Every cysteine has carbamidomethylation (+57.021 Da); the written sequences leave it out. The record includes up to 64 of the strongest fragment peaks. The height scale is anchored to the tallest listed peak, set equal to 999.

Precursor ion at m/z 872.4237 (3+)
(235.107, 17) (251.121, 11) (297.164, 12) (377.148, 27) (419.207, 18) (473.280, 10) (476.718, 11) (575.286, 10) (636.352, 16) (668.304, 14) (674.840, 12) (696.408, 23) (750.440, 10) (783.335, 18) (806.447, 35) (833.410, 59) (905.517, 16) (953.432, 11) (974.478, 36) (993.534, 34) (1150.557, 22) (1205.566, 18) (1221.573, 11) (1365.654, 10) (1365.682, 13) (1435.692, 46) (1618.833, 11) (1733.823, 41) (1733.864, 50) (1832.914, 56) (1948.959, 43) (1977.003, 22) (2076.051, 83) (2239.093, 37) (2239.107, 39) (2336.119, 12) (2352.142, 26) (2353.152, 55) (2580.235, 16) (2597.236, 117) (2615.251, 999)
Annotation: 297.16: y4 2+, 575.29: y9 2+, 1435.69: y13, 1733.86: y16 +ANI, 1832.91: y17 +V, 974.48: y18 2+ +D, 2076.05: y19 +K, 2239.11: y20 +Y, 2353.15: y21 +N, 377.15: b3 +DFN, 668.30: b5 +YK, 783.34: b6 +D, 953.43: b8 +VA, 2336.12: y21-NH3, 235.11: a2, 2615.25: precursor, 419.21: int. DFR
ID: DFNYKDVANIAGTGVVDQDFRDR, 90%
Modified residues: none; Elemental formula: C113H171N33O39; Calculated monoisotopic mass: 2614.2412 Da; Mass error: +3.1 ppm; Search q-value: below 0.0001; Organism: Caulobacter vibrioides; Order not shown by the fragments: D1-F2, N9-I10, A11-G14, V15-D19, F20-R23

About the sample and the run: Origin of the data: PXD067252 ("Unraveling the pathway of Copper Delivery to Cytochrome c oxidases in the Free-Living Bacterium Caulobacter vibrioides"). The sample originates from Caulobacter vibrioides NA1000. Recorded for this sample: strain: NA1000; material: whole cells. Digested with trypsin. These spectra were measured on timsTOF Pro.